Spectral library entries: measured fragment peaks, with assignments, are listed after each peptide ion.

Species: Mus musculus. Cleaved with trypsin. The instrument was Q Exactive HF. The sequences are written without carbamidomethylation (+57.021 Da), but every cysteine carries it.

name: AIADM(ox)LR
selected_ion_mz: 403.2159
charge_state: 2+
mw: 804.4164
mz: [86.097, 157.133, 557.304, 621.301, 185.128, 371.241, 70.066, 72.081, 120.081, 84.081, 175.119, 129.103, 550.264, 110.072, 288.202, 147.113, 486.268, 435.238, 84.045, 185.080, 136.076, 428.261, 56.050, 88.040, 104.053, 130.086, 155.118, 334.105, 87.056, 74.061, 201.123, 69.071, 102.055, 60.045, 146.063, 129.018, 130.065, 271.176, 251.150, 131.081, 89.071, 158.092, 315.631, 141.066, 169.133, 199.180, 60.056, 112.088, 187.072, 143.118, 354.213]
intensity: [1000, 804, 397, 321, 196, 101, 97, 94, 93, 86, 83, 78, 66, 59, 59, 52, 52, 48, 45, 39, 39, 36, 34, 33, 32, 30, 19, 19, 18, 17, 17, 16, 16, 16, 15, 15, 13, 13, 13, 13, 13, 12, 12, 12, 11, 11, 11, 11, 11, 11, 11]
assignment: ["imm. L/I", "a2", "y5-CH4SO", "y5", "b2", "y3-CH4SO", null, null, null, null, "y1", null, "y4", null, "y2", null, "y4-CH4SO", "y3", null, null, null, null, null, "imm. D", "imm. M", null, null, "internal ADM(ox)", null, null, null, null, null, null, null, null, null, "y2-NH3", null, null, null, "y1-NH3", null, null, null, null, null, "imm. R-NH3", "internal AD", null, null]
Conf.: confident

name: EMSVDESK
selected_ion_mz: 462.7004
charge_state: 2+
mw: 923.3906
mz: [167.081, 478.213, 72.081, 664.313, 234.144, 129.102, 86.097, 70.066, 147.112, 159.112, 185.091, 84.081, 359.028, 233.095, 102.055, 84.045, 667.348, 110.071, 497.283, 383.173, 130.086, 577.279, 101.071, 334.180, 175.118, 345.177, 86.060, 738.388, 258.144, 363.186, 249.145, 141.102, 129.065, 171.112, 187.107, 215.084, 171.076, 117.066, 115.086, 369.697, 74.061, 143.081, 246.155, 100.039, 120.081, 276.156, 127.086, 347.192, 243.079, 811.400, 143.118, 177.102, 460.203, 88.040, 155.081, 781.423, 721.313, 187.071, 245.076, 216.134, 445.196, 240.097, 330.110, 240.134]
intensity: [1000, 996, 821, 716, 665, 646, 640, 624, 531, 476, 442, 436, 420, 395, 307, 295, 294, 249, 248, 248, 243, 241, 236, 223, 218, 215, 210, 203, 194, 188, 185, 176, 169, 166, 164, 163, 161, 155, 152, 151, 150, 149, 148, 148, 140, 135, 129, 127, 125, 121, 120, 118, 118, 110, 110, 110, 108, 108, 107, 106, 104, 104, 103, 98]
assignment: [null, "y4", "imm. V", "y6", "y2", "y1-H2O", null, null, "y1", null, null, "imm. K-NH3", null, "a2", "a1", "imm. E-H2O", null, null, null, null, "y1-NH3", "y5", null, null, null, "y3-H2O", null, null, null, "y3", null, null, null, null, null, null, null, null, null, null, null, null, null, null, null, null, null, null, "b2-H2O", null, null, null, "y4-H2O", "imm. D", null, null, null, null, null, "y2-H2O", null, null, "b3-H2O", null]
Conf.: confident

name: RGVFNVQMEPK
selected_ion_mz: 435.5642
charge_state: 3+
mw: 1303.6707
mz: [244.165, 120.081, 574.310, 313.198, 460.267, 129.102, 136.076, 504.251, 615.282, 226.155, 355.198, 171.113, 673.376, 632.307, 546.313, 98.984, 147.113, 432.271, 285.203, 175.119, 645.381, 640.439, 110.072, 130.086, 158.093, 265.155, 106.050, 101.071, 141.102, 159.092, 371.138, 102.055, 191.118, 169.097, 651.344, 100.113, 743.438, 170.061, 97.415, 614.295, 557.285, 186.088, 731.367, 289.134, 129.067, 316.166, 228.135, 202.083, 414.235, 288.204, 529.288, 260.106, 143.118, 104.053, 152.071, 210.950, 433.264, 381.250, 185.165, 157.061, 199.181, 488.281, 167.081, 200.140]
intensity: [1000, 913, 901, 515, 454, 295, 258, 244, 234, 232, 228, 206, 203, 198, 194, 193, 191, 182, 166, 165, 156, 146, 142, 138, 131, 130, 125, 119, 116, 115, 108, 98, 97, 97, 93, 93, 86, 86, 84, 83, 81, 79, 74, 73, 68, 67, 67, 62, 42, 39, 39, 39, 38, 37, 36, 36, 35, 35, 34, 32, 32, 31, 31, 31]
assignment: ["y2", "imm. F", "b5", "b3", "b4", "y1-H2O", null, "y4", "y5-NH3", "y2-H2O", "y3-H2O", null, "b6", "y5", "a5", null, "y1", "a4", "a3", null, "a6", null, null, "y1-NH3", null, null, null, "imm. Q", null, null, null, "imm. E", null, null, null, null, null, null, null, "y5-H2O", "b5-NH3", null, "y6", null, null, null, "internal VQ", null, null, null, null, "internal QM", null, "imm. M", null, null, null, null, null, null, null, null, null, "internal VQ-CO"]
Conf.: confident

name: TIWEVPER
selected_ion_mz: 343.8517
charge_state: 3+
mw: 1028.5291
mz: [86.097, 401.216, 163.076, 129.103, 175.119, 84.045, 529.313, 105.035, 240.135, 215.139, 101.072, 449.729, 102.056, 449.228, 320.676, 384.704, 84.082, 304.162]
intensity: [1000, 617, 442, 406, 256, 103, 100, 96, 93, 90, 87, 82, 68, 64, 64, 61, 58, 52]
assignment: ["imm. L/I", "b3", null, null, "y1", "imm. E-H2O", null, null, null, "b2", null, null, "imm. E", null, null, null, null, "y2"]
Conf.: confident